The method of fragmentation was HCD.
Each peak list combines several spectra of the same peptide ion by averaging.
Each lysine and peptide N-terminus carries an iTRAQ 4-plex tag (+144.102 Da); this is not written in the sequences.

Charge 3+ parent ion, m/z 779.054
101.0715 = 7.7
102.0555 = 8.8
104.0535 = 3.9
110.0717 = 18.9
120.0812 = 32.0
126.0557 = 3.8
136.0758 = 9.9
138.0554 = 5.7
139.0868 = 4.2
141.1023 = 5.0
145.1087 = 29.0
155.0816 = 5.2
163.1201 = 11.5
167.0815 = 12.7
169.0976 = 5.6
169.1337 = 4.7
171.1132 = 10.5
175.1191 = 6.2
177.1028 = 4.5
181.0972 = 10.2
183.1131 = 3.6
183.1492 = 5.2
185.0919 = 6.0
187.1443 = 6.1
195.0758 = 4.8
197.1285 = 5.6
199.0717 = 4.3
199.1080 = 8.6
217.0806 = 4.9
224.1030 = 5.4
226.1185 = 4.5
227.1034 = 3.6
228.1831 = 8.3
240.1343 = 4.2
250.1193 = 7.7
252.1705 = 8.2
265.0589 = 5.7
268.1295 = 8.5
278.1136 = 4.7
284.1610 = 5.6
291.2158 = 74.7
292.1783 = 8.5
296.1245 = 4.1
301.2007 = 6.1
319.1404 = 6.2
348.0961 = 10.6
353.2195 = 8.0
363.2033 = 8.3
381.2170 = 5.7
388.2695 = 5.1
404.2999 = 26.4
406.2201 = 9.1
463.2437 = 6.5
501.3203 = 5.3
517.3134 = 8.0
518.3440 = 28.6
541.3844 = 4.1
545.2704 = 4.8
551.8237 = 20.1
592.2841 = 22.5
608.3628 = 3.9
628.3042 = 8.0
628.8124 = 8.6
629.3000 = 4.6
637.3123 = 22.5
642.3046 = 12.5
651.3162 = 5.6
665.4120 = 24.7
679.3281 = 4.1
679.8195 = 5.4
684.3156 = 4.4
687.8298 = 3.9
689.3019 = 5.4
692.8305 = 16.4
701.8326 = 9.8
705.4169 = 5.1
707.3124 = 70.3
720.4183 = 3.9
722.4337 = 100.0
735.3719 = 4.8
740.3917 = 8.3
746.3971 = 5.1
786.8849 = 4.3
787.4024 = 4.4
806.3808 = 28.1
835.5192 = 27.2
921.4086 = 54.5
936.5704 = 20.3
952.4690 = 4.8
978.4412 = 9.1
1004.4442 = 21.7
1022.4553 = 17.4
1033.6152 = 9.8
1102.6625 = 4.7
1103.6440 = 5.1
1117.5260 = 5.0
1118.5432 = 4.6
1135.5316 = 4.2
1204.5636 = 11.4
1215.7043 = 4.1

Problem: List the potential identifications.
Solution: FNGEDVDTIS(+79.97)PTLGFNIK
Confidence in the match: almost certain, 99%

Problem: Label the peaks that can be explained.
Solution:
291.2158  y1
404.2999  y2
518.3440  y3
665.4120  y4
722.4337  y5
835.5192  y6
936.5704  y7
1033.6152  y8
517.3134  y8²⁺
292.1783  b1
406.2201  b2
463.2437  b3
592.2841  b4
707.3124  b5
806.3808  b6
921.4086  b7
1022.4553  b8
1135.5316  b9
501.3203  y3-NH3
551.8237  y9-H3PO4²⁺
608.3628  y10-H3PO4²⁺
689.3019  b5-H2O
1004.4442  b8-H2O
1117.5260  b9-H2O
1204.5636  b10-H3PO4
679.3281  a5
746.3971  p-H3PO4³⁺
171.1132  internal-LG
181.0972  internal-PT-H2O
199.0717  internal-DT-H2O
199.1080  internal-PT
217.0806  internal-DT
265.0589  internal-S(+79.97)P
319.1404  internal-GFN
102.0555  Imm-E
120.0812  Imm-F
145.1087  whole tag
1118.5432  b9-H2O M+1

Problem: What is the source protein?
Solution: ADP-ribosylation factor-like protein 2 (Arl2, Q9D0J4), residues 36 to 53.